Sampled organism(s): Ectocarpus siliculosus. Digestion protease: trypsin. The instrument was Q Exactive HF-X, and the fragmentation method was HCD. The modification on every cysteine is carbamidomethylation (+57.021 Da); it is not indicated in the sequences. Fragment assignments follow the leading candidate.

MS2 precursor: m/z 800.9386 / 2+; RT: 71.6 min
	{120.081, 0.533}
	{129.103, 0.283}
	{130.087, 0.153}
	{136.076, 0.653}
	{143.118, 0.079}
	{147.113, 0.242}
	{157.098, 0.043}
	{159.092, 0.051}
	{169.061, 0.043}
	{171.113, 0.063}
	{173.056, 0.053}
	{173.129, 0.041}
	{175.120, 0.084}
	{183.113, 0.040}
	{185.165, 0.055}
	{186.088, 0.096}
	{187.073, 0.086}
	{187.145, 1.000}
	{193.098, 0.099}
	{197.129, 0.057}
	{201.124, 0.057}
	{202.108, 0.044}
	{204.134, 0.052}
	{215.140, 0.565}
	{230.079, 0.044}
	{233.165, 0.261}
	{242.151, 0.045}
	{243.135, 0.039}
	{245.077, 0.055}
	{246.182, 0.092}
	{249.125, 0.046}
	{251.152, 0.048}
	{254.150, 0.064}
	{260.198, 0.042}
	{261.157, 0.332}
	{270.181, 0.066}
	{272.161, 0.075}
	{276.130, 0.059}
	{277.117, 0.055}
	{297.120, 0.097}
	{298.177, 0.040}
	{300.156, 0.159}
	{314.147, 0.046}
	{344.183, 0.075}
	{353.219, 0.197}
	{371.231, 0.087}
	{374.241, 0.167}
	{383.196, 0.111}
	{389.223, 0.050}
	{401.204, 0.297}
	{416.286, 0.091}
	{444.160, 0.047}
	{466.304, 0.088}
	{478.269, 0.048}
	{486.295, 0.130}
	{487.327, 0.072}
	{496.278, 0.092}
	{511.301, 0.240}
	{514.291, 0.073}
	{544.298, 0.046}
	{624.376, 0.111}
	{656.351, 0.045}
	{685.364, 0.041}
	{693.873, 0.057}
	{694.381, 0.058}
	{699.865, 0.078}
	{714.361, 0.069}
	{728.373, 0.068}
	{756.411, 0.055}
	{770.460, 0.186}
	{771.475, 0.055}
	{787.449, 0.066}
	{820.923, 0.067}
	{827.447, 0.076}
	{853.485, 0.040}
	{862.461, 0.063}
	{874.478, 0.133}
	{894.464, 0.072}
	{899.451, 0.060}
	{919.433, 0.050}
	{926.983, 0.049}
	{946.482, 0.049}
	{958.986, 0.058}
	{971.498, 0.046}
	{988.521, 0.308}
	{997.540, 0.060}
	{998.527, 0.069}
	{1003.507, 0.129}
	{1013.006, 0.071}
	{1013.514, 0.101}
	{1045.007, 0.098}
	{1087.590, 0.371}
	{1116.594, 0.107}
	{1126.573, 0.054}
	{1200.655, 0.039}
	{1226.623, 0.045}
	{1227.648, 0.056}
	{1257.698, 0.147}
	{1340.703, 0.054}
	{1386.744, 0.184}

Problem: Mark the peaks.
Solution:
- 147.113: y1+ +K
- 204.134: y2+ +G
- 261.157: y3+ +G
- 374.241: y4+ +I
- 511.301: y5+ +H
- 624.376: y6+ +I
- 787.449: y7+ +Y
- 874.478: y8+ +S
- 988.521: y9+ +N
- 1087.590: y10+ +V
- 544.298: y10++
- 1257.698: y12+ +GI
- 1386.744: y13+ +E
- 693.873: y13++
- 215.140: b2+ +TI
- 344.183: b3+ +E
- 401.204: b4+ +G
- 514.291: b5+ +I
- 1227.648: b11+
- 129.103: y1-H2O+
- 130.087: y1-NH3+
- 971.498: y9-NH3+
- 685.364: y13-NH3++
- 197.129: b2-H2O+
- 383.196: b4-H2O+
- 496.278: b5-H2O+
- 187.145: a2+
- 486.295: a5+
- 143.118: int GI-CO
- 169.061: int EG-H2O
- 171.113: int GI
- 187.073: int EG
- 243.135: int IE
- 251.152: int IH
- 270.181: int GIV
- 300.156: int IEG
- 136.076: Y immonium
- 694.381: y13++ iso1

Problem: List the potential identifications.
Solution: TIEGIVNSYIHIGGK [secure, 99%]

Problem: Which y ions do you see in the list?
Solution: y1, y2, y3, y4, y5, y6, y7, y8, y9, y10, y12 and y13.

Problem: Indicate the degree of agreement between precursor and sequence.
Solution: We calculate m/z 800.9383, so the error is +0.4 ppm.

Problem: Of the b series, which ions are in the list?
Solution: b2, b3, b4, b5 and b11.

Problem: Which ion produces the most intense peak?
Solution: The peak at m/z 187.145 comes from a2+, that is, the first 2 residues (TI), charge 1+, minus CO.